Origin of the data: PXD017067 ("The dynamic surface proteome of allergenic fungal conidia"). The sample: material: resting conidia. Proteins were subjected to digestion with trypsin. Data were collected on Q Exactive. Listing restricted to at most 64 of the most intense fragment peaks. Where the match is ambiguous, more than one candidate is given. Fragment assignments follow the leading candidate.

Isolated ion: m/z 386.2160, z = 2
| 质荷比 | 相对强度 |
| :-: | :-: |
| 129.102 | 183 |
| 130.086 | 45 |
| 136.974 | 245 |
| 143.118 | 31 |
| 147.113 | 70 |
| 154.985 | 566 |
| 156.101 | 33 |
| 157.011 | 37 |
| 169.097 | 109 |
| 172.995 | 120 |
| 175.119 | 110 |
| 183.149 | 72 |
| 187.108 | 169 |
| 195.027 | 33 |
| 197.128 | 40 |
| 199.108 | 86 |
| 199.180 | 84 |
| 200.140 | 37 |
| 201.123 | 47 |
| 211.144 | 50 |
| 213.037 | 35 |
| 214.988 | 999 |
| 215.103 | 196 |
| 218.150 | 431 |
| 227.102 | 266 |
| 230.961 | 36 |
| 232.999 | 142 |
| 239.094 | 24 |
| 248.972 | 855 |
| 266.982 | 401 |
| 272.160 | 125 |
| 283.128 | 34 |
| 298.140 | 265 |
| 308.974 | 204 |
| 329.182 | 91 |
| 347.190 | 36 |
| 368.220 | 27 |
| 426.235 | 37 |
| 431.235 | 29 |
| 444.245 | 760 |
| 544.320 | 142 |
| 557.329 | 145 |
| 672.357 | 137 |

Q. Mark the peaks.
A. y1 147.11; y2 218.15; y3 347.19; y4 444.25; y5 557.33; y6 672.36; b2 215.10; y1-H2O 129.10; y1-NH3 130.09; y2-H2O 200.14; y2-NH3 201.12; y3-H2O 329.18; y4-H2O 426.24; a2 187.11; internal-PEA 298.14

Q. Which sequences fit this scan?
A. {"VDIPEAK": 0.99}

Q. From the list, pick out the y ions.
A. y1, y2, y3, y4, y5 and y6.

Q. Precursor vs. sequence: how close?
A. The error is 0.0 ppm relative to the theoretical m/z of 386.2160.